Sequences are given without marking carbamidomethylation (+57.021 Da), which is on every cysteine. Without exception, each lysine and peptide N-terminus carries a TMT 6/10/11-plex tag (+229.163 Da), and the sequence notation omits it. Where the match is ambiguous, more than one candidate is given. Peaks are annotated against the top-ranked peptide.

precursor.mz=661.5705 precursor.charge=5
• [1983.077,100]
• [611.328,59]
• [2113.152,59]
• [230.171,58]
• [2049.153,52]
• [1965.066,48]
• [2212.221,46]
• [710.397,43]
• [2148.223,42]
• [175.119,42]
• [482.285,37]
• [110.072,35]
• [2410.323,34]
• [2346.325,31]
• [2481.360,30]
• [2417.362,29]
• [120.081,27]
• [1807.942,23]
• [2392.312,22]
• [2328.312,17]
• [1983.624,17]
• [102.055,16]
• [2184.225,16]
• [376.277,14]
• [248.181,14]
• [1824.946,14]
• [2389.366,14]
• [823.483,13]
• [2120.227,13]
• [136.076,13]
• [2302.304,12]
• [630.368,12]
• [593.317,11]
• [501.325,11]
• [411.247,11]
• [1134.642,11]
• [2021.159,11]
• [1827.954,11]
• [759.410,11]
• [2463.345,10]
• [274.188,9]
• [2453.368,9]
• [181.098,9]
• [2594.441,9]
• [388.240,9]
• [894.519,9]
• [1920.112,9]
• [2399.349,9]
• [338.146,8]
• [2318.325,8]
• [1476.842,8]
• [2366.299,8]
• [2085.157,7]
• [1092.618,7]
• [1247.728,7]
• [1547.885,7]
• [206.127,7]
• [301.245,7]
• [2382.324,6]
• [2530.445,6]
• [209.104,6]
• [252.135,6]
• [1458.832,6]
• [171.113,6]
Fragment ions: 611.328 -> y5, 2113.152 -> b12, 230.171 -> cleaved tag, 2049.153 -> b12-CH4SO, 2212.221 -> b13, 710.397 -> y6, 2148.223 -> b13-CH4SO, 175.119 -> y1, 482.285 -> y4, 110.072 -> immonium H, 2410.323 -> b15, 2346.325 -> b15-CH4SO, 2481.360 -> b16, 2417.362 -> b16-CH4SO, 120.081 -> immonium F, 2392.312 -> b15-H2O, 102.055 -> immonium E, 2184.225 -> a13, 823.483 -> y7, 630.368 -> b4, 593.317 -> y5-H2O, 501.325 -> b3, 411.247 -> y3, 759.410 -> b5, 2463.345 -> b16-H2O, 274.188 -> y2, 2453.368 -> a16, 2594.441 -> b17, 388.240 -> b2, 894.519 -> y8, 1920.112 -> b11-CH4SO, 338.146 -> int(EAH), 2085.157 -> a12, 1092.618 -> y10, 206.127 -> y3++, 2382.324 -> a15, 2530.445 -> b17-CH4SO, 209.104 -> int(AH)
Peptide call: SALEEFSKM[Oxidation]KEEVPTALVEAHVR
Match confidence: high
Explained intensity: 68% | Neutral mass: 3302.816 Da

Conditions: organism=Homo sapiens. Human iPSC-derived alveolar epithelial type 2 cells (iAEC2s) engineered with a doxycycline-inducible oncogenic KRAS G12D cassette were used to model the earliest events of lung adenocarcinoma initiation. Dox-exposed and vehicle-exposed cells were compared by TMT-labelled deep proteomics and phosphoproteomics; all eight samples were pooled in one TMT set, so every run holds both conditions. The sample: strain: iPSC line with NKX2-1 GFP and SFTPC tdTomato reporters; material: iPSC-derived alveolar epithelial type 2 cells; genotype: doxycycline-inducible KRAS G12D in AAVS1; extract: whole proteome; tmt mix: doxycycline vs vehicle. The peptides result from digestion with trypsin. What were the spectra measured on? Q Exactive HF-X. These are deconvoluted peaks, so an ion of higher charge, the precursor included, can appear at its 1+ m/z.